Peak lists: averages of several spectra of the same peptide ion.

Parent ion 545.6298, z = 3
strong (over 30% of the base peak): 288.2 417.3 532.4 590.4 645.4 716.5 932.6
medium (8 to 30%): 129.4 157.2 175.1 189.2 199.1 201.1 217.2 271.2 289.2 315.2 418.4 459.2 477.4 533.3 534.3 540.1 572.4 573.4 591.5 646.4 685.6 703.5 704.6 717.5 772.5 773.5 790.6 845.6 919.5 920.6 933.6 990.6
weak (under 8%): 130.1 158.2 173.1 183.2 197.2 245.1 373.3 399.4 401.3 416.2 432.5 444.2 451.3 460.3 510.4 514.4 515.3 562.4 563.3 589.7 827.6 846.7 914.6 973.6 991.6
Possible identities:
- KFNSLLSEALDELR | very high
Modifications: none
Intensity explained: 77%
Peaks accounted for: 157.2 y1-H2O, 175.1 y1, 271.2 y2-NH3, 288.2 y2, 373.3 b3-NH3, 417.3 y3, 418.4 y3 isotope, 451.3 b8-H2O++, 459.2 b4-H2O, 477.4 b4, 532.4 y4, 533.3 y4 isotope, 562.4 a5, 572.4 b5-H2O, 590.4 b5, 591.5 b5 isotope, 645.4 y5, 646.4 y5 isotope, 685.6 b6-H2O, 703.5 b6, 704.6 b6 isotope, 716.5 y6, 717.5 y6 isotope, 772.5 b7-H2O, 790.6 b7, 827.6 y7-H2O, 845.6 y7, 846.7 y7 isotope, 914.6 y8-H2O, 919.5 b8, 920.6 b8 isotope, 932.6 y8, 933.6 y8 isotope, 973.6 b9-NH3, 990.6 b9, 991.6 b9 isotope

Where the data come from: The sample was sourced from Zea mays. Which fragmentation method? HCD. Expect fragment mass errors of up to 0.5 m/z.